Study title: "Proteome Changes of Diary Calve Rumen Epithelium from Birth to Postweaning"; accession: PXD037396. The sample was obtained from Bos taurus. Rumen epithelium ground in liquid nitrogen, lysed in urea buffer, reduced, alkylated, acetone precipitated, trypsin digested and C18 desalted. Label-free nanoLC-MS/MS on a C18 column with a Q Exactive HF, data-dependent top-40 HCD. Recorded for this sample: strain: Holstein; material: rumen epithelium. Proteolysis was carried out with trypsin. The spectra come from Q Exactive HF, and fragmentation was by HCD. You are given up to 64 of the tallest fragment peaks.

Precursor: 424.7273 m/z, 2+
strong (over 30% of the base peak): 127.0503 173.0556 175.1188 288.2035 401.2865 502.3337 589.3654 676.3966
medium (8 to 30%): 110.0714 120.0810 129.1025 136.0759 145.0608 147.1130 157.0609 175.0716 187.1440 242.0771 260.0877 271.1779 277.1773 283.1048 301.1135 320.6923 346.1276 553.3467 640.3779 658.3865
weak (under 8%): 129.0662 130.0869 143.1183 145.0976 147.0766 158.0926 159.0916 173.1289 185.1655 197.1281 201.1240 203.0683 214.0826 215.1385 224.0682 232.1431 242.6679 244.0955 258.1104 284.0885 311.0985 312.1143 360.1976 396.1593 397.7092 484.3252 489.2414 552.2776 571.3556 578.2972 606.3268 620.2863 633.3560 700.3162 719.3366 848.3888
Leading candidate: GDSSTLLR
Reliability: very strong
Monoisotopic mass: 847.4399 Da
Precursor error: +0.1 ppm
Cleavages seen: 6 of 7
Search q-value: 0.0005
Precursor neutral mass: 847.440 Da
Annotated peaks: a2 (145.0608); internal SS-CO (147.0766); internal SS-H2O (157.0609); y1-NH3 (158.0926); b2 (173.0556); internal SS (175.0716); y1 (175.1188); internal TL-CO (187.1440); internal TL-H2O (197.1281); internal TL (215.1385); b3-H2O (242.0771); y4-H2O++ (242.6679); b3 (260.0877); y2-NH3 (271.1779); y2 (288.2035); y3 (401.2865); y4-H2O (484.3252); y4 (502.3337); y5-H2O (571.3556); y5 (589.3654); y6-H2O (658.3865); y6 (676.3966)